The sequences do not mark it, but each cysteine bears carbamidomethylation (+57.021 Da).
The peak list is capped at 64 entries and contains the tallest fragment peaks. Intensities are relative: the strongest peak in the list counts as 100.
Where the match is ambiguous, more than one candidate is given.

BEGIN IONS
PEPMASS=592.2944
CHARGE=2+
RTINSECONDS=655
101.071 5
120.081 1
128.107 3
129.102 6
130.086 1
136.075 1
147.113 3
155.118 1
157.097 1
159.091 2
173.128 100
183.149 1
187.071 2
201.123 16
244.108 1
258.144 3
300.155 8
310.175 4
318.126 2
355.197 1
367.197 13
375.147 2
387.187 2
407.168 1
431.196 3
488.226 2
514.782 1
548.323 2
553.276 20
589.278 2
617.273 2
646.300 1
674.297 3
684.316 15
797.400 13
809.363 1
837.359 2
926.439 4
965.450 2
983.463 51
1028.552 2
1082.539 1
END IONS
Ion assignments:
m/z 129.102: y1-H2O
m/z 130.086: y1-NH3
m/z 136.075: imm. Y
m/z 147.113: y1
m/z 157.097: internal VG
m/z 159.091: imm. W
m/z 173.128: a2
m/z 187.071: internal GE
m/z 201.123: b2
m/z 244.108: internal WG
m/z 258.144: b3
m/z 300.155: internal GEI
m/z 310.175: y2
m/z 318.126: internal MW
m/z 367.197: y3
m/z 375.147: internal MWG
m/z 387.187: b4
m/z 407.168: internal WGY
m/z 431.196: internal GEIM
m/z 553.276: y4
m/z 684.316: y5
m/z 797.400: y6
m/z 926.439: y7
m/z 965.450: y8-H2O
m/z 983.463: y8
m/z 1082.539: y9
ID: TVGEIMWGYK (0.99)
PTMs: none
Molecular formula: C55H82N12O15S
Calculated monoisotopic mass: 1182.5743 Da
Precursor mass error: -0.1 ppm
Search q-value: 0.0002
Measured neutral mass: 1182.574 Da

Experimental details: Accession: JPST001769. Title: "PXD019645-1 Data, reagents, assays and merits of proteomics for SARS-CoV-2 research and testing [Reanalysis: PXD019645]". Enzymatic digestion was performed using trypsin. Data acquired on Orbitrap Fusion Lumos.